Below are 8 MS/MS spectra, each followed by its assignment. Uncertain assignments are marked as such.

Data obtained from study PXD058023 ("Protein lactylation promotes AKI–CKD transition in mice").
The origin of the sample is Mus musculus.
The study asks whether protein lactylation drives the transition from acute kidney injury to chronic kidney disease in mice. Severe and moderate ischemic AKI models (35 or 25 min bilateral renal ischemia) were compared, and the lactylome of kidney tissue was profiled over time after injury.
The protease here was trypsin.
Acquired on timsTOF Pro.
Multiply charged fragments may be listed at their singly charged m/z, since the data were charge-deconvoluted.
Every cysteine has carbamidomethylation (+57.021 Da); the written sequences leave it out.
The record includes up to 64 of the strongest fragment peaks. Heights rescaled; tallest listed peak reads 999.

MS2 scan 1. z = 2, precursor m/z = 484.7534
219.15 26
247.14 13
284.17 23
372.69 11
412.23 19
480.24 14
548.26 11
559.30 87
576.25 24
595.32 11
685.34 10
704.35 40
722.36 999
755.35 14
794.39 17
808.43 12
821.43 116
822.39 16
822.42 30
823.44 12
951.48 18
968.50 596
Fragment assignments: {"y2 +HK": 284.17, "y3 +Q": 412.23, "y4 +F": 559.30, "y5 +Y": 722.36, "y6 +V": 821.43, "b5": 685.34, "b6 +H": 822.39, "a2": 219.15, "p": 968.50}
Sequence: FVYFQHK (confident, 99%)
Modified residues: none | Monoisotopic mass: 967.4916 Da

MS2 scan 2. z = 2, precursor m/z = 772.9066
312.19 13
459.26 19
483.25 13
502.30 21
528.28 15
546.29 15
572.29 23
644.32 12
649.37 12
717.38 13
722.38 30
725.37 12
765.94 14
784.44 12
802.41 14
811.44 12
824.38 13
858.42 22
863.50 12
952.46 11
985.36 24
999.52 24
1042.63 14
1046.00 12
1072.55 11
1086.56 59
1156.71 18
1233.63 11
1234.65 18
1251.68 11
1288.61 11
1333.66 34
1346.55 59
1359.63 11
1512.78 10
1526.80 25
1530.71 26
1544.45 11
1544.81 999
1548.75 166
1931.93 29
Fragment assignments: {"y6": 784.44, "y9 +GSA": 999.52, "y10 +S": 1086.56, "y11 +F": 1233.63, "y13^2+ +PL": 722.38, "b3 +TPL": 312.19, "b4 +F": 459.26, "b5 +S": 546.29, "b5-18": 528.28, "p": 1544.81}
Sequence: TPLFSGSAYFVVTR (fairly confident, 90%)
Modified residues: none | Monoisotopic mass: 1543.8035 Da

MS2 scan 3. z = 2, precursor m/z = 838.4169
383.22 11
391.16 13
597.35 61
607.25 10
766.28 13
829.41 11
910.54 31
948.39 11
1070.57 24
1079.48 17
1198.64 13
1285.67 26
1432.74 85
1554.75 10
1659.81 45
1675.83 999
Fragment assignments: {"y5": 597.35, "y9": 1070.57, "y10 +Q": 1198.64, "y11 +S": 1285.67, "y12 +F": 1432.74, "b3 +NEF": 391.16, "b6 +SQC": 766.28, "b9 +TVI": 1079.48, "b8-18": 948.39, "p-18^2+": 829.41, "p": 1675.83}
Sequence: NEFSQCTVITIAHR (confident, 99%)
Modified residues: only the fixed ones | Monoisotopic mass: 1674.8148 Da

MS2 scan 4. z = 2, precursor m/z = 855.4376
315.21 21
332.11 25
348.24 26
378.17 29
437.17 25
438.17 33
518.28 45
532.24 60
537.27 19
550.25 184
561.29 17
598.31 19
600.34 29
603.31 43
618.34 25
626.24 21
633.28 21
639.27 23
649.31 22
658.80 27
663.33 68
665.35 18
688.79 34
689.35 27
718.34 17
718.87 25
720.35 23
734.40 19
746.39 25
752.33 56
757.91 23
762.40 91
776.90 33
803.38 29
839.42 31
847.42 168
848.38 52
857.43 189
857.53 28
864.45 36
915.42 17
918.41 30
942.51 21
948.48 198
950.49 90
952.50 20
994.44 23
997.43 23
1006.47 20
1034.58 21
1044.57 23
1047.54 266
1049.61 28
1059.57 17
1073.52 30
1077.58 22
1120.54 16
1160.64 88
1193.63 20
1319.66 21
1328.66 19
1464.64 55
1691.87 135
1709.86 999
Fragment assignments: none made
Sequence: unknown

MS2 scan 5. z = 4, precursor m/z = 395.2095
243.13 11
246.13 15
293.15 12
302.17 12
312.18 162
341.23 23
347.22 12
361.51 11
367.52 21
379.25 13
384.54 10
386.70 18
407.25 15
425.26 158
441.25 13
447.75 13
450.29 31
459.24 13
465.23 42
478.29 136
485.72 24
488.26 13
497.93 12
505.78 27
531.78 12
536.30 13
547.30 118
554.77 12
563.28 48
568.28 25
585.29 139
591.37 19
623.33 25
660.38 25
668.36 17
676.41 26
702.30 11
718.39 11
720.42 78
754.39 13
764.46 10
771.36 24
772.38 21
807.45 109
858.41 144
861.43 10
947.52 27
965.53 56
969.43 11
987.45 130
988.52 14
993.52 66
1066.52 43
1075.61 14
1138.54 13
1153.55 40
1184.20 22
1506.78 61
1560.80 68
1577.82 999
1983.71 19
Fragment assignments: {"y2 +HR": 312.18, "y3 +I": 425.26, "y4 +C": 585.29, "y4^2+": 293.15, "y5 +W": 771.36, "y6 +S": 858.41, "y7 +E": 987.45, "y8^3+ +L": 367.52, "y10^3+ +RH": 465.23, "y11 +L": 1506.78, "b3 +ALR": 341.23, "b4 +H": 478.29, "b5 +L": 591.37, "b6 +E": 720.42, "b7 +S": 807.45, "b8 +W": 993.52, "b9 +C": 1153.55, "y7-18": 969.43, "b8-18^2+": 488.26, "b9-18^2+": 568.28, "a4": 450.29, "a8": 965.53, "p": 1577.82, "internal RHLE": 536.30}
Sequence: ALRHLESWCIHR (confident, 99%)
Modified residues: only the fixed ones | Monoisotopic mass: 1576.8045 Da

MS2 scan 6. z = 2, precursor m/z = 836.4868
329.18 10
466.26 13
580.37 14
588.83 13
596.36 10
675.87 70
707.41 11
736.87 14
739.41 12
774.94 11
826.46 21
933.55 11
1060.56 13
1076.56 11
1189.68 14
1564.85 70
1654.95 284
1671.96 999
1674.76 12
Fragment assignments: {"y6": 739.41, "y7 +S": 826.46, "y10 +LHL": 1189.68, "b8": 933.55, "y12-17^2+": 707.41, "b4-17": 466.26, "p": 1671.96}
Sequence: QLQLLHLSVSLQHR (tentative, 60%); something unlisted (tentative, 40%)

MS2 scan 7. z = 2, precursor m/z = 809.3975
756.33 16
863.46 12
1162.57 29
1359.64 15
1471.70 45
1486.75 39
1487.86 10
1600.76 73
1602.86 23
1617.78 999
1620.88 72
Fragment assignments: none made
Sequence: unknown

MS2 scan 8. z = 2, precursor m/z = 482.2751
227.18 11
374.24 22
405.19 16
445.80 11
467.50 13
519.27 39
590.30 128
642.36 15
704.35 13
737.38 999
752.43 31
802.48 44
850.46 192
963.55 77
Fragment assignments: {"y3 +WWK": 519.27, "y4 +A": 590.30, "y5 +F": 737.38, "y6 +I": 850.46, "b2 +II": 227.18, "b3 +F": 374.24, "internal FAW": 405.19}
Sequence: IIFAWWK (fairly confident, 85%); something unlisted (doubtful, 15%)
Modified residues: none | Monoisotopic mass: 962.5378 Da